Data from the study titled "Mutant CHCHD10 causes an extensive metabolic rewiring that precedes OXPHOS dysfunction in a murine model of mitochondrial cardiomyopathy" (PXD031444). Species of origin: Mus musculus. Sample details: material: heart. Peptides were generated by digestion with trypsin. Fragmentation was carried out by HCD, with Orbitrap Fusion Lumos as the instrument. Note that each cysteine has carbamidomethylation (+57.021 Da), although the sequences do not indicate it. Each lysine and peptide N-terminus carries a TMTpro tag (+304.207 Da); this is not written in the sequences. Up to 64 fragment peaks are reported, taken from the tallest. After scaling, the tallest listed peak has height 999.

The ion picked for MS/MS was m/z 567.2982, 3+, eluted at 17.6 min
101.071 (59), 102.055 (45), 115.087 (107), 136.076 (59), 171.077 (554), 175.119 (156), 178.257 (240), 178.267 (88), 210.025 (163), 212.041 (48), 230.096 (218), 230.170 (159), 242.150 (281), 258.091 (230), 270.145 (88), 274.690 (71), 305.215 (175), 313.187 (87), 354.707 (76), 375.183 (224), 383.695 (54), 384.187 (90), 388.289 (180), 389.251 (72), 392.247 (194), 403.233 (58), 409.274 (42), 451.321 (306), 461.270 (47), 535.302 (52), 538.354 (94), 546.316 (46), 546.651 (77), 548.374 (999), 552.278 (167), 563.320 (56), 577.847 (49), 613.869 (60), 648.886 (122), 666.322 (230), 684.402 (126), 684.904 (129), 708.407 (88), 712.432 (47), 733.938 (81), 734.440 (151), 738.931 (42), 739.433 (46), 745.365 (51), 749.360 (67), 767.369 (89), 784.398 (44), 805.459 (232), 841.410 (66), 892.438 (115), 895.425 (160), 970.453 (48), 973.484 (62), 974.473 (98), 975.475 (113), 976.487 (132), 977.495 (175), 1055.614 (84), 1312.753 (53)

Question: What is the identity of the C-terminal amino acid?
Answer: K (lysine).

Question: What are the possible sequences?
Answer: SCNTQPCPK
ID confidence: very high

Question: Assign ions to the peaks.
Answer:
- y1, 451.32
- y2, 548.37
- y2++, 274.69
- y3, 708.41
- y3++, 354.71
- y4, 805.46
- y4++, 403.23
- b1, 392.25
- b2, 552.28
- b3, 666.32
- b4, 767.37
- b5, 895.43
- b4-H2O, 749.36
- b6-H2O, 974.47
- Imm-Q, 101.07
- tag ion, 305.22
- b6-H2O 13C, 975.48

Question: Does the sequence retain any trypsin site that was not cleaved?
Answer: None.